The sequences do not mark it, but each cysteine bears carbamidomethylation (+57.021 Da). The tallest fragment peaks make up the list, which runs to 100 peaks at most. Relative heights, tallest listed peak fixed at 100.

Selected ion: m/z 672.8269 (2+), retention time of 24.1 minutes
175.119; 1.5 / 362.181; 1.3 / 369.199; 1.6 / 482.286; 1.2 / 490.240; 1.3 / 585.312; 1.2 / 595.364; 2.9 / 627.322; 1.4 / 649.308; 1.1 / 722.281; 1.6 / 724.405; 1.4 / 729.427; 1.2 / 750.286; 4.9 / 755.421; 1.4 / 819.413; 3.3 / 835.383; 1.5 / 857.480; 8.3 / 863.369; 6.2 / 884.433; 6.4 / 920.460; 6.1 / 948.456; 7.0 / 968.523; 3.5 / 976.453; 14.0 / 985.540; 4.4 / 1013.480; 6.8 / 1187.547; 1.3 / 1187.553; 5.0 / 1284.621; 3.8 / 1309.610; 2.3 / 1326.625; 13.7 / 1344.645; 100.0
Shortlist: {"[Formyl]-FRECELIHGR": "probable"}
Modifications: formylation on the N-terminus; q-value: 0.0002; Species: Chlamydomonas reinhardtii; Order taken from the database: F1-R2, H8-G9
Ions assigned:
175.119	y(1)
369.199	y(3)
482.286	y(4)
595.364	y(5)
724.405	y(6)
750.286	b(5)
863.369	b(6)
884.433	y(7)
948.456	a(7)
976.453	b(7)
1013.480	y(8)
1344.645	p

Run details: Source organism: Chlamydomonas reinhardtii. Sample conditions: material: cells, membrane-enriched pellet; treatment: control (UV-B blocked); time: 16 h; medium: High Salt Medium. The proteins underwent trypsin digestion. Data were collected on Q Exactive HF.